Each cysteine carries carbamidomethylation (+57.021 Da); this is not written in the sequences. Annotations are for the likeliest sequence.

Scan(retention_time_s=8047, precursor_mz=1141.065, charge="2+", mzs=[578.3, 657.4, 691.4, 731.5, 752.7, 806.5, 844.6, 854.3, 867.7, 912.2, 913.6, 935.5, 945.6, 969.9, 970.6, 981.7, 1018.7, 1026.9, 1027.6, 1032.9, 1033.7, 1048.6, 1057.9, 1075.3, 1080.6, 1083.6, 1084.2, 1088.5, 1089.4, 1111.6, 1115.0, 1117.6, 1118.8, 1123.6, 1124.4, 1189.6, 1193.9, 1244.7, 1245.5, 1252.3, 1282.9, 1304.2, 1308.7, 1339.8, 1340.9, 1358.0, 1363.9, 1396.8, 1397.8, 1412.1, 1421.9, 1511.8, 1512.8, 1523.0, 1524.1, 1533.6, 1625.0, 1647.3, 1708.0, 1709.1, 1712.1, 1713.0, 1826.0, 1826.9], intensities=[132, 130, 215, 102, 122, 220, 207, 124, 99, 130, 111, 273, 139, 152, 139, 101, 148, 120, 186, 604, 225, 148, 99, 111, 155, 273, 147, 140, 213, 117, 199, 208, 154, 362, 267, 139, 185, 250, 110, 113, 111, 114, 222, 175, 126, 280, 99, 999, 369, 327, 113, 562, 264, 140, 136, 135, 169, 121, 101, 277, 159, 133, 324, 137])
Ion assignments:
y5: 578.3
y6: 691.4
y7: 806.5
y8: 935.5
y9: 1048.6
y11: 1282.9
y12: 1339.8
y13: 1396.8
y14: 1511.8
y15: 1625.0
y16: 1712.1
y17: 1826.0
y17++: 913.6
b6: 657.4
y10-H2O: 1117.6
y10-H2O iso1: 1118.8
y12 iso1: 1340.9
y13 iso1: 1397.8
y14 iso1: 1512.8
y16 iso1: 1713.0
y17 iso1: 1826.9
Likeliest peptide: DININSIDGGFSLEDLTHQGK(+8), almost certain, 99%
Elemental formula: C91[13C]6H153N25[15N]2O36
Backbone bonds with an ion: 12 of 20
Neutral mass: 2280.115 Da
Residues whose order the peaks leave open: D1-I4, F11-S12, T17-K21

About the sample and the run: The sample under study is from Staphylococcus aureus subsp. aureus str. Newman. Proteolysis was carried out with trypsin. Fragmentation | CID. Fragment tolerance: 0.5 m/z.